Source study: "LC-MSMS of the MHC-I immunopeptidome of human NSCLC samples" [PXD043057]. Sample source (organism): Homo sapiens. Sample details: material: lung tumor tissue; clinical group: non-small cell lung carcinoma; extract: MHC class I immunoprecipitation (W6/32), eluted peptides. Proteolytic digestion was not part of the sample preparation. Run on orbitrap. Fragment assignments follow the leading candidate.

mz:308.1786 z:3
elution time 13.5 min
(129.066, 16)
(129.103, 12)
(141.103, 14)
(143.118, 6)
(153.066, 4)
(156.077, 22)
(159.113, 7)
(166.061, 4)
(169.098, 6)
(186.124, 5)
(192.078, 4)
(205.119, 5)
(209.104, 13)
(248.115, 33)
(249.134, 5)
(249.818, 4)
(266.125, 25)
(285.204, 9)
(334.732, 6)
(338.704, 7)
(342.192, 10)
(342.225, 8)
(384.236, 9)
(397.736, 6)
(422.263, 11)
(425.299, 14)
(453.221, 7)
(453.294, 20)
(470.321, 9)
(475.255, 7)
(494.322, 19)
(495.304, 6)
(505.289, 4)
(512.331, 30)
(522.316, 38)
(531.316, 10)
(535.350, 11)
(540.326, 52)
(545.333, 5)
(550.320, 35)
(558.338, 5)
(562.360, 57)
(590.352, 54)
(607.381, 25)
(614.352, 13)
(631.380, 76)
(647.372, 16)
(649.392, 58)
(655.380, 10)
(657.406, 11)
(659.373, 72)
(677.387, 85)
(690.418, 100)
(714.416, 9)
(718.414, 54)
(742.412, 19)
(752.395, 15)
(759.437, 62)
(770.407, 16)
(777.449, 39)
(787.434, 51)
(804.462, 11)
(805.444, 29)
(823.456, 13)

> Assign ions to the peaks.
205.119 y2; 657.406 y6; 397.736 y7 2+; 129.066 b2; 266.125 b3; 550.320 b5; 647.372 b6; 718.414 b7; 805.444 b8; 248.115 b3-H2O; 787.434 b8-H2O; 690.418 a7; 777.449 a8; 422.263 HKR internal; 453.294 KRPA internal

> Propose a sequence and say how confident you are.
GAHKRPASV - 0.99